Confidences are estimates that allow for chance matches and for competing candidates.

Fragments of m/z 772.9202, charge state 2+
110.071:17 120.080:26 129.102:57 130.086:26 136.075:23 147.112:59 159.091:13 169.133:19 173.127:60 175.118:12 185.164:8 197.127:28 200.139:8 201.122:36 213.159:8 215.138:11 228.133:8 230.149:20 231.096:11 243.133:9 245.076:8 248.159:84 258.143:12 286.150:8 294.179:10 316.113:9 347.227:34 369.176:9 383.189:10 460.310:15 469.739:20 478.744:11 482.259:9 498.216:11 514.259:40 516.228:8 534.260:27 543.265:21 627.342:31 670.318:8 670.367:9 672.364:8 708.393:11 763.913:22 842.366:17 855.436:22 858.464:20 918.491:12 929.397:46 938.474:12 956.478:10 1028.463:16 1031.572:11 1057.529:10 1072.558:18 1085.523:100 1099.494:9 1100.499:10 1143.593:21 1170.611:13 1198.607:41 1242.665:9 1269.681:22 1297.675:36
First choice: ERLDLPMTEIVTK, probability 99%
Mods: none
Chemical formula: C67H117N17O22S
Monoisotopic mass: 1543.8280 Da
Mass error: -1.4 ppm
Share of listed intensity explained: 69%
Cleavages seen: 10 of 12
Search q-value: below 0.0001
Organism: Sparus aurata
Measured neutral mass: 1543.826 Da
Residues whose order the peaks leave open: L3-D4, P6-M7
Fragment assignments:
b9: 1085.523
y2: 248.159
internal VT-CO: 173.127
y1: 147.112
y1-H2O: 129.102
b10: 1198.607
b4: 514.259
internal VT: 201.122
b11: 1297.675
y3: 347.227
b5: 627.342
b9-H2O++: 534.260
y1-NH3: 130.086
b7: 855.436
a11: 1269.681
precursor-H2O++: 763.913
b9++: 543.265
b8-H2O++: 469.739
y2-H2O: 230.149
y4: 460.310
a10: 1170.611
y8: 918.491
b8-H2O: 938.474
y9: 1031.572
internal TE: 231.096
y12++: 708.393
internal EI-CO: 215.138
b8++: 478.744
a9: 1057.529
b8: 956.478
y11-NH3: 1242.665
internal EI: 243.133
internal IV-CO: 185.164
b2: 286.150
internal IV: 213.159

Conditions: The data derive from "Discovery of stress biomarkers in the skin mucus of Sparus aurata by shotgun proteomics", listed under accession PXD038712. The sample derives from Sparus aurata. Sample details: material: skin mucus; treatment: hypoxia. Enzyme: trypsin. The spectra were recorded on Q Exactive.